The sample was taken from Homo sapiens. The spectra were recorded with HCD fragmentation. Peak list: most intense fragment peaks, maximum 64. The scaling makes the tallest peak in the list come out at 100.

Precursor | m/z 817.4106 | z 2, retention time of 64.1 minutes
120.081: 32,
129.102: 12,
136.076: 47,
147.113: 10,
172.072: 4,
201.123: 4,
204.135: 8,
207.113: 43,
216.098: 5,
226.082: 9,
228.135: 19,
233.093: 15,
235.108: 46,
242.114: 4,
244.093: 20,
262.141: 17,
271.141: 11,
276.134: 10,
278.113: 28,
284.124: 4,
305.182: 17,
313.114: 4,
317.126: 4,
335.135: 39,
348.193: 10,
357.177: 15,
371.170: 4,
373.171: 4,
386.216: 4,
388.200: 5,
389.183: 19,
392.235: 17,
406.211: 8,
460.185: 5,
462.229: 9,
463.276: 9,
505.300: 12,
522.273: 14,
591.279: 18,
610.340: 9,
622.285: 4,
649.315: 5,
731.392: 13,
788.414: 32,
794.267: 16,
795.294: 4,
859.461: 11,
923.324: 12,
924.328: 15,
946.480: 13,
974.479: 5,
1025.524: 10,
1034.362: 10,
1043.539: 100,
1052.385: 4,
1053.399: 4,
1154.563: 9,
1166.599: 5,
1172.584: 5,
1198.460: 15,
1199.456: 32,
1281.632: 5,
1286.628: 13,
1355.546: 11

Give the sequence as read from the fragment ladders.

The precursor is at m/z 817.4106, its charge is 2+, and its neutral mass is 1632.807 Da.

y ions, from the C-terminus, starting at water plus a proton (19.018):
y1 147.113: +128.095 = K
y2 204.135: +57.022 = G
y3 305.182: +101.047 = T
y5 505.300: +200.118 = a mass that would fit L/I + S, or T + V
y7 731.392: +226.092 = a mass that would fit E + P
y8 788.414: +57.022 = G
y9 859.461: +71.047 = A
y10 946.480: +87.019 = S
y11 1043.539: +97.059 = P
y12 1172.584: +129.045 = E
y13 1286.628: +114.044 = N
Step from the final y ion to the whole peptide (MH+): 347.19 = an open gap

b ions in order from the N-terminus, measured from a proton (1.007):
b2 235.108: +234.101 = a mass that would fit A + Y, or F + S, or H + P
b3 348.193: +113.085 = L/I
b5 591.279: +243.086 = a mass that would fit D + Q, or E + N, or G + W

Together the steps give {234.101}LNEPSAG{226.092}{200.118}TGK, with each open stretch written as its mass. Mass does not tell L from I, so L stands for either.

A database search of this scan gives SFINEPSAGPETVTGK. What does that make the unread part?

SF weighs 234.100, for the gap of 234.101.
PE weighs 226.095, for the gap of 226.092.
TV weighs 200.116, for the gap of 200.118.
Its calculated mass is 1632.800 Da, and the precursor gives 1632.807.

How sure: very strong
Fragment annotation:
y11: 1043.539
b2: 235.108
a2: 207.113
y8: 788.414
imm. F: 120.081
int. NE: 244.093
int. IN: 228.135
b5: 591.279
y3: 305.182
int. INE: 357.177
y11^2: 522.273
y10: 946.480
y13: 1286.628
y7: 731.392
y5: 505.300
y1-H2O: 129.102
y9: 859.461
y1: 147.113
y11-H2O: 1025.524
b3: 348.193
y12-H2O: 1154.563
int. NE-H2O: 226.082
y2: 204.135
y12: 1172.584
int. SAG: 216.098
int. GPE: 284.124
int. TV: 201.123